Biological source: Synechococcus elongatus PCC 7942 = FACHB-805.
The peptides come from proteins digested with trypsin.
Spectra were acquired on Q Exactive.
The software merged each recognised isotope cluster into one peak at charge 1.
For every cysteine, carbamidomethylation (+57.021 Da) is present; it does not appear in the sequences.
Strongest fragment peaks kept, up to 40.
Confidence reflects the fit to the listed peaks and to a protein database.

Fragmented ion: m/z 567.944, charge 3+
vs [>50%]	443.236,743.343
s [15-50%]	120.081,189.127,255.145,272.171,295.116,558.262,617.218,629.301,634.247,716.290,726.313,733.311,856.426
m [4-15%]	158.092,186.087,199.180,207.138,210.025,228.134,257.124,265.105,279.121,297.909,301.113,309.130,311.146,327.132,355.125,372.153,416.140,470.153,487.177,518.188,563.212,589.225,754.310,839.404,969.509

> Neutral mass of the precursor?
(m/z − 1.00728) × 3 = 1700.810 Da.

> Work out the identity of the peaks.
imm. F (120.081), y1-NH3+ (158.092), NA internal (186.087), IN internal (228.134), y2-NH3+ (255.145), NAA internal (257.124), y2+ (272.171), DNA internal (301.113), DNAA internal (372.153), DDNA internal (416.140), y4+ (443.236), y5+ (558.262), b5+ (563.212), b6-NH3+ (617.218), y6+ (629.301), b6+ (634.247), b7-NH3+ (716.290), y7-NH3+ (726.313), b7+ (733.311), y7+ (743.343), y8-NH3+ (839.404), y8+ (856.426), y9+ (969.509)

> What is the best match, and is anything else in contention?
FDDNAAVIINADGNPR (prob. 99%)

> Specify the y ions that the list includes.
y2, y4, y5, y6, y7, y8 and y9.

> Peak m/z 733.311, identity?
m/z 733.311 corresponds to b7+, i.e. the first 7 residues (FDDNAAV), charge 1+.

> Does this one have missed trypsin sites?
Zero.